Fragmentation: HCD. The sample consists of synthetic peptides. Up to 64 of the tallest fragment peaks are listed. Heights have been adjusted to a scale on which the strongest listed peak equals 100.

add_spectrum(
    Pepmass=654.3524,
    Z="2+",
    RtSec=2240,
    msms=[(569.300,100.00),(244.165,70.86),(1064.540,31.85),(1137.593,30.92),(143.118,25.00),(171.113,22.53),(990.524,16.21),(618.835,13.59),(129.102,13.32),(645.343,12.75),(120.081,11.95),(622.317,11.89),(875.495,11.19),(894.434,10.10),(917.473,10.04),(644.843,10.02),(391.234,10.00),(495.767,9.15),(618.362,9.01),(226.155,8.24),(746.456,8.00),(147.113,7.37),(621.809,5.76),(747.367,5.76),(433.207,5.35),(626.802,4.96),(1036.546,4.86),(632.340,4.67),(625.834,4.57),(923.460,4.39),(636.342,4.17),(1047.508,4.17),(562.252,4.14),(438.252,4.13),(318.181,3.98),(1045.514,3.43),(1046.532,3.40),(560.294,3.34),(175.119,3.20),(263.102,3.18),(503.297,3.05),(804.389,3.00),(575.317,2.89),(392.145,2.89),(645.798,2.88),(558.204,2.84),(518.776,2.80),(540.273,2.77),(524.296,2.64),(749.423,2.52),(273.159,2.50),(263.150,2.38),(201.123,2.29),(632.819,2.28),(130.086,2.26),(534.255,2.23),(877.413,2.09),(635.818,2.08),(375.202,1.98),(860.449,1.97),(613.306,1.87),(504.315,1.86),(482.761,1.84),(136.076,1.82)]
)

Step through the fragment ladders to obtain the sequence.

With m/z 654.3524 and charge 2+, the precursor has a neutral mass of 1306.690 Da.

The y-ion series, read from the C-terminus, with a start of 19.018 (water plus a proton):
y1 147.113: +128.095 = K
y2 244.165: +97.052 = P
y3 391.234: +147.069 = F
y4 504.315: +113.081 = L/I
y5 618.362: +114.047 = N
y6 746.456: +128.094 = K
y7 875.495: +129.039 = E
y8 990.524: +115.029 = D
y9 1137.593: +147.069 = F
Delta (MH+ - last y): 170.10 = a gap that may be A + V, or G + L/I (this step gives no order)

The b ladder begins at 1.007 (a proton) and is read from the N-terminus:
b2 171.113: +170.106 = a gap that may be A + V, or G + L/I (this step gives no order)
b3 318.181: +147.068 = F
b4 433.207: +115.026 = D
b5 562.252: +129.045 = E
b7 804.389: +242.137 = a gap that may be E + L/I, or K + N (this step gives no order)
b8 917.473: +113.084 = L/I
b9 1064.540: +147.067 = F
The gap from the last b ion to the whole peptide (MH+, less water) is 225.15, which corresponds to a gap that may be K + P (this step gives no order)

The steps fix <gap 170.106>FDEKNLFPK, where a mass stands for residues that they leave open. L = Leu or Ile.

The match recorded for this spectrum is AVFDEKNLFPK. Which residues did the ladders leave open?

AV accounts for the 170.106 gap (calc. 170.106).
Whole peptide: calculated 1306.692 Da, measured 1306.690.

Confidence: 99%
Fragment assignments: 120.08 (imm F) | 129.10 (y1-H2O) | 130.09 (y1-NH3) | 143.12 (a2) | 147.11 (y1) | 171.11 (b2) | 226.16 (y2-H2O) | 244.17 (y2) | 263.10 (internal FD) | 318.18 (b3) | 375.20 (internal NLF) | 391.23 (y3) | 392.15 (internal FDE) | 433.21 (b4) | 438.25 (y7 2+) | 495.77 (y8 2+) | 503.30 (internal KNLF) | 504.32 (y4) | 534.26 (a5) | 560.29 (y9-H2O 2+) | 562.25 (b5) | 569.30 (y9 2+) | 618.36 (y5) | 618.84 (y10 2+) | 645.34 (precursor-H2O 2+) | 746.46 (y6) | 804.39 (b7) | 875.50 (y7) | 917.47 (b8) | 990.52 (y8) | 1036.55 (a9) | 1046.53 (b9-H2O) | 1047.51 (b9-NH3) | 1064.54 (b9) | 1137.59 (y9)